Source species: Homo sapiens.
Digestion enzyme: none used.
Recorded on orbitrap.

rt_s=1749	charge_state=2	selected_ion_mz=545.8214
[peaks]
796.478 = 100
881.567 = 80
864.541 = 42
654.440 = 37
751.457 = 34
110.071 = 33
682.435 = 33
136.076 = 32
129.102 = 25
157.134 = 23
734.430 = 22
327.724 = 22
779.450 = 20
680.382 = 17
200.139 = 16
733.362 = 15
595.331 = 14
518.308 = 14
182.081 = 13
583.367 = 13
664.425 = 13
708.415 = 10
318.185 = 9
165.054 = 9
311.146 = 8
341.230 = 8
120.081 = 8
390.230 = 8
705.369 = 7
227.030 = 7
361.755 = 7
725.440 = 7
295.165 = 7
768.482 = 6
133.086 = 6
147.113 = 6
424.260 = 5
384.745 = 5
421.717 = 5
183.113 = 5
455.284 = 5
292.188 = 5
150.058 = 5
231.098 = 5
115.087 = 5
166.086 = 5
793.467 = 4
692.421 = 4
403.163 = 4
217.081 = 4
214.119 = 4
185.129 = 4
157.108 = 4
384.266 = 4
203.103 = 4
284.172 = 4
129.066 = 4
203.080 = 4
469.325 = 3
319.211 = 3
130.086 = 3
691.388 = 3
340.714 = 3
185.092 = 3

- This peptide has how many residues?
  9 residues.

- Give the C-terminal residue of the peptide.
  Tyrosine (Y)

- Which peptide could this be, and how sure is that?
    AIRKNVNIY [99%]

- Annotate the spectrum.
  {"Y immonium": 136.08, "a2": 157.13, "y1": 182.08, "b2": 185.13, "b5++": 292.19, "y2": 295.17, "b3": 341.23, "b7-NH3++": 390.23, "b8++": 455.28, "b4": 469.33, "b5": 583.37, "a6": 654.44, "b6-H2O": 664.43, "b6": 682.44, "a7": 768.48, "b7-NH3": 779.45, "b7": 796.48}

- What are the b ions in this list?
  b2, b3, b4, b5, b6, b7 and b8.

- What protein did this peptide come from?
  60S ribosomal export protein NMD3 (NMD3, Q96D46), residues 451 to 459.

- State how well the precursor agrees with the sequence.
  Against the calculated m/z of 545.8220, the error is -1.1 ppm.

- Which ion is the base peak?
  The peak at m/z 796.478 is b7: the first 7 residues (AIRKNVN), charge 1+.